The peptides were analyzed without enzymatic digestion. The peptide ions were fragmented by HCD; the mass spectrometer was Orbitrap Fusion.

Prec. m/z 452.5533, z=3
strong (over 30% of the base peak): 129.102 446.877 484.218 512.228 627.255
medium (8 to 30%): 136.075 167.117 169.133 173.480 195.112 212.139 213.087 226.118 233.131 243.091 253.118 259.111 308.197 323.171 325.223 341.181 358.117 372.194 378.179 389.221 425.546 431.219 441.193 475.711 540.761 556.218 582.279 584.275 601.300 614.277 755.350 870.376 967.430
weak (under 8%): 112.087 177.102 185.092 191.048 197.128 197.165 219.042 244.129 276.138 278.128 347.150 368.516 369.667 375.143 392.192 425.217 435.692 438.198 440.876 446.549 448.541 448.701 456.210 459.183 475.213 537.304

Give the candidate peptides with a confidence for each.
* KM(+15.99)LPDKDCRYA (confidence 99%)

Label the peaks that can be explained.
253.12	y2
512.23	y4
627.26	y5
755.35	y6
378.18	y6++
870.38	y7
435.69	y7++
967.43	y8
484.22	y8++
540.76	y9++
614.28	y10++
276.14	b2
389.22	b3
195.11	b3++
601.30	b5
392.19	y3-NH3
369.67	y6-NH3++
475.21	y8-H2O++
582.28	y10-CH4SO++
212.14	b2-CH4SO
259.11	b2-NH3
325.22	b3-CH4SO
372.19	b3-NH3
537.30	b5-CH4SO
584.28	b5-NH3
431.22	p-CH4SO+++
446.55	p-H2O+++
446.88	p-NH3+++
185.09	internal PD-CO
191.05	internal DC-CO
213.09	internal PD
219.04	internal DC
244.13	internal DK
341.18	internal PDK
375.14	internal DCR
456.21	internal PDKD
112.09	imm(R-NH3)
136.08	imm(Y)

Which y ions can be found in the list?
y2, y4, y5, y6, y7, y8, y9 and y10.

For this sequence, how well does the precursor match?
We calculate m/z 452.5531, so the error is +0.5 ppm.

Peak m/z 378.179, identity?
mz=378.179; ion=y6++; description=the last 6 residues (KDCRYA), charge 2+